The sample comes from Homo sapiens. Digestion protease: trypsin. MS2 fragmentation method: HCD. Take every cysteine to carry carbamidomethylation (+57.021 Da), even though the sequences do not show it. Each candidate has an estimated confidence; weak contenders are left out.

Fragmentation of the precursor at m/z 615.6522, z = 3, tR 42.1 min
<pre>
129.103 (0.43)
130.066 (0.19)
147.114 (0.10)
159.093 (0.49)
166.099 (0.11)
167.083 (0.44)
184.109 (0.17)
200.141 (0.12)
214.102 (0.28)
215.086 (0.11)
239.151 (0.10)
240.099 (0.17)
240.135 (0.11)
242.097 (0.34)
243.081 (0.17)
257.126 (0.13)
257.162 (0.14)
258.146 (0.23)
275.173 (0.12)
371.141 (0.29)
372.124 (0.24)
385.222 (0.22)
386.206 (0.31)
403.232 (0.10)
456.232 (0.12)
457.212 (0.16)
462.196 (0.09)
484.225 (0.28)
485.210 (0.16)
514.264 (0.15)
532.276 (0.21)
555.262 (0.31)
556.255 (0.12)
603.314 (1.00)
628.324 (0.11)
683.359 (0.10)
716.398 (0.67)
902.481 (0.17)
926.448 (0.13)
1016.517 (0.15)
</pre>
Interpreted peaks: 147.11 y1, 275.17 y2, 403.23 y3, 532.28 y4, 603.31 y5, 716.40 y6, 902.48 y7, 1016.52 y8, 129.10 y1-H2O, 257.16 y2-H2O, 258.15 y2-NH3, 385.22 y3-H2O, 386.21 y3-NH3, 514.26 y4-H2O, 628.32 y10-NH3^2+, 242.10 b2-H2O, 243.08 b2-NH3, 371.14 b3-H2O, 372.12 b3-NH3, 484.23 b4-H2O, 485.21 b4-NH3, 555.26 b5-H2O, 683.36 b6-H2O, 926.45 b8-NH3, 200.14 int AK, 257.13 int QQ, 159.09 Imm-W
Top hit: QMEIAKQNWLAEQQK 0.99
PTMs: none
Chemical formula: C80H129N23O25S
Calculated mass: 1843.9251 Da
Precursor error: +5.3 ppm
Explained intensity: 76%
Protein's organism: Homo sapiens
Observed mass: 1843.935 Da